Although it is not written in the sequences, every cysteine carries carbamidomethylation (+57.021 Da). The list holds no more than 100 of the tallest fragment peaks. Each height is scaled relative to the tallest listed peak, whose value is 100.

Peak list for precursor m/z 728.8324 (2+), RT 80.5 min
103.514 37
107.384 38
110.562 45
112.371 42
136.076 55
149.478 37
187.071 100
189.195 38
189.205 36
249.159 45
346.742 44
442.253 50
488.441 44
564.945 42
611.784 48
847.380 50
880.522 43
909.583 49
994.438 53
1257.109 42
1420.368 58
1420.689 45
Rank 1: GEIYFDDLNQDK
Posterior probability: 90%
Formula: C64H93N15O24 | Precursor error: -1.1 ppm | Backbone bonds with an ion: 3 of 11 | Protein match: Retinol dehydrogenase 12-like (LOC115587217, A0A671XJT4) | Taxon: Sparus aurata | Neutral mass: 1455.650 Da | Stretches of unproven order: G1-E2, I3-Y4, D6-K12
Peaks accounted for: {"136.076": "imm(Y)", "187.071": "b2", "847.380": "y7", "994.438": "y8"}

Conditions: The analysed material came from Sparus aurata. Recorded for this sample: material: liver; trial: hypoxia; time: 48 h. The peptides come from proteins digested with trypsin. Tandem mass spectra were obtained on Q Exactive.